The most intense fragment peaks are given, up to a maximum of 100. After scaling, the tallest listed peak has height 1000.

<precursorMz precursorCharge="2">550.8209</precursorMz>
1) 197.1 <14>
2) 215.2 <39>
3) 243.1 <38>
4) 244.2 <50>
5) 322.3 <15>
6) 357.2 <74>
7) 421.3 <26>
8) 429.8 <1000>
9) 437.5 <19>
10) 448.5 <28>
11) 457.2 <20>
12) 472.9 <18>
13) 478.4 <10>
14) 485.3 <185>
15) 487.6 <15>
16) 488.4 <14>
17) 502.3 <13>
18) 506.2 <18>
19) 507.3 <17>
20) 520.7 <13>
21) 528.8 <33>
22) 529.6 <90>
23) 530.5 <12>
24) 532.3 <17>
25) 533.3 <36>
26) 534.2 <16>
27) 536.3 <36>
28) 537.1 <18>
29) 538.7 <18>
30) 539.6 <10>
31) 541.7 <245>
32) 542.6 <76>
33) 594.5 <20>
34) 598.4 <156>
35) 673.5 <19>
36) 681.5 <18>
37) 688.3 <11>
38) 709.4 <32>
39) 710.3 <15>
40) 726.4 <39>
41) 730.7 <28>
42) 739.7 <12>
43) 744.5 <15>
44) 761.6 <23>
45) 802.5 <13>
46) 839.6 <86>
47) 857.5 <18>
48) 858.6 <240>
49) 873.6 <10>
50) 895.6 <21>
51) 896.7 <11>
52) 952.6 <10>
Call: ELPYLQLPK, fairly high
PTMs: none
Calculated mass: 1099.6277 Da
Matched intensity: 72%
Backbone bonds with an ion: 6 of 8
Neutral mass: 1099.627 Da
Marked peaks:
- a2, 215.2
- b2, 243.1
- y2, 244.2
- y3, 357.2
- y7²⁺, 429.8
- y4, 485.3
- precursor-H2O²⁺, 541.7
- y5, 598.4
- b6-H2O, 726.4
- y6, 761.6
- b7-H2O, 839.6
- y7, 858.6

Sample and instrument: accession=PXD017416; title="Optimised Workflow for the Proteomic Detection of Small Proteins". The sample derives from Bacillus subtilis subsp. subtilis str. 168. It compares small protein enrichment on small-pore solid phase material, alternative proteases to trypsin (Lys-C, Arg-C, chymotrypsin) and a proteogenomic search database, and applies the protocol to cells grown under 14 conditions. The sample: strain: 168 trp+; material: cells; extract: Lys-C digest; method: LTQ Orbitrap Elite, CID. The sample was digested using trypsin. Fragmentation used: CID. The fragment scans are low resolution (about ±0.5 m/z).